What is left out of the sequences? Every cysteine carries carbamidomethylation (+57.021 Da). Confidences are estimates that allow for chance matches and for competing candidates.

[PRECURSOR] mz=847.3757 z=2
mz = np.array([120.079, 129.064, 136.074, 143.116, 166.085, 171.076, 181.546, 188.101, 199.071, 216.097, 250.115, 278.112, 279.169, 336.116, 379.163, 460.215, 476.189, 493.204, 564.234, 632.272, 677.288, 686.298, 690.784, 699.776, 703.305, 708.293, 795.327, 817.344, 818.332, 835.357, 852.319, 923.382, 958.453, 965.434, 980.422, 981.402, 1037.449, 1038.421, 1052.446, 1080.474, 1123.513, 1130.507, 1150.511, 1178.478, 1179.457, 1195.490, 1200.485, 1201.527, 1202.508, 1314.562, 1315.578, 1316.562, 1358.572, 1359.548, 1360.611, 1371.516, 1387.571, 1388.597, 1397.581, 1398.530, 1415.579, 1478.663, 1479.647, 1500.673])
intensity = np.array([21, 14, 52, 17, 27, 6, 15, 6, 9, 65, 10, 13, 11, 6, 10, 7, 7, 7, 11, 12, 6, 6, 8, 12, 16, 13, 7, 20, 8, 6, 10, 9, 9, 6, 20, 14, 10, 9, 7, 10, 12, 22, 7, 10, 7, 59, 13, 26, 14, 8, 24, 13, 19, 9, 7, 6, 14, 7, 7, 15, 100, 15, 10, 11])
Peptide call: TNYNAGDRSTDYGIF [99%]
PTMs: none
Elemental formula: C73H104N20O27
Theoretical neutral mass: 1692.7380 Da
Precursor error: -0.7 ppm
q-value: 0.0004
Species: Homo sapiens
Observed mass: 1692.737 Da
Residues whose order the peaks leave open: T1-N2, G6-D7, R8-T10
Marked peaks: 1415.579: b13, 216.097: b2, 1195.490: b11, 136.074: immonium Y, 166.085: y1, 1201.527: y11, 1315.578: y12, 1130.507: y10, 120.079: immonium F, 1358.572: b12, 1478.663: y13, 1398.530: b13-NH3, 129.064: int(AG), 708.293: b13²⁺, 278.112: int(NY), 699.776: b13-NH3²⁺, 279.169: y2, 564.234: b5, 379.163: b3, 1178.478: b11-NH3, 250.115: int(NY-CO), 1080.474: b10, 958.453: y8, 199.071: b2-NH3, 493.204: b4, 1397.581: b13-H2O, 460.215: int(DRST), 336.116: int(DYG), 188.101: a2

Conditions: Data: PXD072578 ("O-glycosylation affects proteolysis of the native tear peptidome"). The biological material was derived from Homo sapiens. The sample: material: tear fluid; extract: endogenous peptides (10 kDa filtrate). Enzyme field: none; sample not digested. Precursors were fragmented using HCD; instrument: Orbitrap Eclipse.